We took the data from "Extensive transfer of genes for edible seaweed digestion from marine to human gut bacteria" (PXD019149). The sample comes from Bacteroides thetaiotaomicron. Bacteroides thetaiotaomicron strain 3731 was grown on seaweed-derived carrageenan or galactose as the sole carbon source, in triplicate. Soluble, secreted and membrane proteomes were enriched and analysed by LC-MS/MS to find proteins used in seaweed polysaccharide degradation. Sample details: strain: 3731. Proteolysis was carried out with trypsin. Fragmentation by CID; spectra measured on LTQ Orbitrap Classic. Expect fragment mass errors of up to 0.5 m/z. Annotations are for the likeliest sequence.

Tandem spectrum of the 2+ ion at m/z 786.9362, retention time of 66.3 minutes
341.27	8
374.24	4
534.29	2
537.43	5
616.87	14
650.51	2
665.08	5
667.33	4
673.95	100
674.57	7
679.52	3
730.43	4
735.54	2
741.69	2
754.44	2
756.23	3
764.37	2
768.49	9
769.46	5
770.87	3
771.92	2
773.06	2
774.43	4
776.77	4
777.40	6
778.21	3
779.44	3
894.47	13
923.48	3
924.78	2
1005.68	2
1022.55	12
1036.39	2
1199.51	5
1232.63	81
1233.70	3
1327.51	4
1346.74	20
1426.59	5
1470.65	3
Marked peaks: 374.24 = y4, 537.43 = y5, 650.51 = y6, 894.47 = y8, 1022.55 = y9, 1232.63 = y11, 616.87 = y11 2+, 1346.74 = y12, 673.95 = y12 2+, 730.43 = y13 2+, 341.27 = b3, 679.52 = b6, 923.48 = b8, 1199.51 = b10, 534.29 = b5-NH3, 777.40 = b7-NH3, 778.21 = b7-NH3 isotope, 1233.70 = y11 isotope
Possible sequences:
- LINPIQDEIYGAVK (confident)
Chemical formula: C72H117N17O22 | Precursor error: +1.2 ppm | Explained intensity: 79% | Bond coverage: 8 of 13 | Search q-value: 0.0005 | Measured neutral mass: 1571.858 Da